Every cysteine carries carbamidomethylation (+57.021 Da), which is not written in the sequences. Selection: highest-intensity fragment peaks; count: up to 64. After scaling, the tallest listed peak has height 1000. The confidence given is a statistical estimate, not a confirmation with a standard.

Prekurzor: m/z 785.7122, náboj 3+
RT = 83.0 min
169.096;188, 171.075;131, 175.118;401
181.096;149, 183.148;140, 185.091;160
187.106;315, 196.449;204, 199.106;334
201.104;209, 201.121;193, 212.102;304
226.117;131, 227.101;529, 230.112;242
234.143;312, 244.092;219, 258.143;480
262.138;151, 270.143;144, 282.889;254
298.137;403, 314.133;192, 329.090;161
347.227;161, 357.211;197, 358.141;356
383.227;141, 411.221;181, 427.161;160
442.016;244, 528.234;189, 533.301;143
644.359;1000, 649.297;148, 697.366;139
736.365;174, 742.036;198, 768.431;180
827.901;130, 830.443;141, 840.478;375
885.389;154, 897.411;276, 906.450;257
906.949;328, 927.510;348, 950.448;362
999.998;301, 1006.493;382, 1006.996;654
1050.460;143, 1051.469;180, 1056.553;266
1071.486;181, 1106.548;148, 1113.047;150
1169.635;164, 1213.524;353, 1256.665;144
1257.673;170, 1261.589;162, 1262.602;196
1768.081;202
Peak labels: [(234.143, "y(2)+ +SK"), (347.227, "y(3)+ +I"), (644.359, "y(6)+ +PAE"), (840.478, "y(8)+ +PV"), (927.510, "y(9)+ +S"), (1056.553, "y(10)+ +E"), (1169.635, "y(11)+ +L"), (1256.665, "y(12)+ +S"), (697.366, "y(13)++ +H"), (906.450, "y(17)++"), (742.036, "y(21)+++"), (358.141, "b(3)+ +MPE"), (427.161, "b(4)-H2O+"), (201.104, "a(2)+"), (298.137, "internal-PAE"), (314.133, "internal-PES"), (411.221, "internal-PAEI"), (906.949, "y(17)++ M+1"), (1257.673, "y(12)+ M+1")]
Assignment: MPESVTSETHSLESPVPAEISK (very likely)
Mods: none | Formula: C100H163N25O38S | Calculated monoisotopic mass: 2354.1312 Da | Bonds covered: 12 of 21 | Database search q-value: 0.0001 | Protein's organism: Sparus aurata | Residues whose order the peaks leave open: P2-E3, S4-V5, T6-T9, P15-V16, P17-E19, S21-K22

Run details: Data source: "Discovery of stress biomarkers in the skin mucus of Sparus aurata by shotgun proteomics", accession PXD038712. The biological source of the sample is Sparus aurata. Sample details: material: skin mucus; treatment: hypoxia. Peptides were generated by digestion with trypsin. Instrument: Q Exactive.